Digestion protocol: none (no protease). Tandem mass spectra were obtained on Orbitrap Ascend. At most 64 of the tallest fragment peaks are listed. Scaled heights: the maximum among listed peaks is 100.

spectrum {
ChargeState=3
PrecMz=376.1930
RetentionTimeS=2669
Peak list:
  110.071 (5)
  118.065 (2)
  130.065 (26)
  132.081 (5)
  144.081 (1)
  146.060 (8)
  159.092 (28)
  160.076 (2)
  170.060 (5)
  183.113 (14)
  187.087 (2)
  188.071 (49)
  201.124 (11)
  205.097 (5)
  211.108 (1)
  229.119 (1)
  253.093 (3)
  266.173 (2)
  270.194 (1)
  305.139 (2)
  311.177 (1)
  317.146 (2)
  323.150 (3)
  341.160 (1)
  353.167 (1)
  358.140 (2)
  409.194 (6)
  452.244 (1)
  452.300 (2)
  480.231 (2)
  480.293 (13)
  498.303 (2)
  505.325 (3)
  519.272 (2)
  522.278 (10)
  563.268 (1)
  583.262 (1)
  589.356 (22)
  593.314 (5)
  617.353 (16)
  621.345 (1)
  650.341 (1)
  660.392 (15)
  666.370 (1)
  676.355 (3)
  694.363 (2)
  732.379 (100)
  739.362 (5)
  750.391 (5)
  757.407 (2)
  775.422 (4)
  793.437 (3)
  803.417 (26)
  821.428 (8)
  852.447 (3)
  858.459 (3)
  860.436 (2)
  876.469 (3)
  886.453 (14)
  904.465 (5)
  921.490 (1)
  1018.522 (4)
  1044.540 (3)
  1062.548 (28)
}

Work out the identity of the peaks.
205.10 → y(1) +W
229.12 → b(2) +EV
498.30 → b(4) +IR
750.39 → b(6) +HD
821.43 → b(7) +A
187.09 → y(1)-H2O
211.11 → b(2)-H2O
480.29 → b(4)-H2O
617.35 → b(5)-H2O
732.38 → b(6)-H2O
803.42 → b(7)-H2O
904.47 → b(8)-H2O
201.12 → a(2)
793.44 → a(7)
253.09 → HD internal
270.19 → IR internal
409.19 → RHD internal
480.23 → RHDA internal
522.28 → IRHD internal
110.07 → Imm-H
159.09 → Imm-W

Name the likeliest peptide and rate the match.
1) EVIRHDATW | 99%

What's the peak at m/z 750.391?
The ion b(6) accounts for m/z 750.391: the first 6 residues (EVIRHD), charge 1+.

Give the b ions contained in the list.
b2, b4, b6 and b7.

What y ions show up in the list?
y1.